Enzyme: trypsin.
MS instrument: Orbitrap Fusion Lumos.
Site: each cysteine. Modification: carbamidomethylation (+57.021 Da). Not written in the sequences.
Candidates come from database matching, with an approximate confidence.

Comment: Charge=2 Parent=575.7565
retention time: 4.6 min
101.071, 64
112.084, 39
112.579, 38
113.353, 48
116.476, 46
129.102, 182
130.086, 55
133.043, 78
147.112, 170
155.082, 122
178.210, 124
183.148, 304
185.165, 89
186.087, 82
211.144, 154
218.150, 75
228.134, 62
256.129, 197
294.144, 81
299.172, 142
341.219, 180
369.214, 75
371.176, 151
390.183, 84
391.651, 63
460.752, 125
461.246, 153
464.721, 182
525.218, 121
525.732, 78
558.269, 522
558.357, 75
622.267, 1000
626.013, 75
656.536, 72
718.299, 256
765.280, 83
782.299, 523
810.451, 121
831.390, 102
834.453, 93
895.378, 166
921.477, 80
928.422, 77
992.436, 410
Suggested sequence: TGPLCPACM[Oxidation]K, probability 99%
Chemical formula: C46H79N13O15S3; Calculated mass: 1149.4981 Da; Precursor mass error: +0.3 ppm; Explained intensity: 72%; Backbone bonds with an ion: 7 of 9; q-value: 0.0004; Order taken from the database: T1-G2, A7-C8
Fragment ions:
| m/z | ion |
|---|---|
| 147.112 | y1 +K |
| 294.144 | y2 +M[Oxidation] |
| 525.218 | y4 +AC |
| 622.267 | y5 +P |
| 782.299 | y6 +C |
| 391.651 | y6(2+) |
| 895.378 | y7 +L |
| 992.436 | y8 +P |
| 256.129 | b3 +TGP |
| 369.214 | b4 +L |
| 129.102 | y1-H2O |
| 130.086 | y1-NH3 |
| 390.183 | y3-CH4SO |
| 558.269 | y5-CH4SO |
| 718.299 | y6-CH4SO |
| 765.280 | y6-NH3 |
| 228.134 | a3 |
| 341.219 | a4 |
| 155.082 | int(GP) |
| 183.148 | int(PL-CO) |
| 211.144 | int(PL) |
| 371.176 | int(PLC) |
| 133.043 | imm. C(cam) |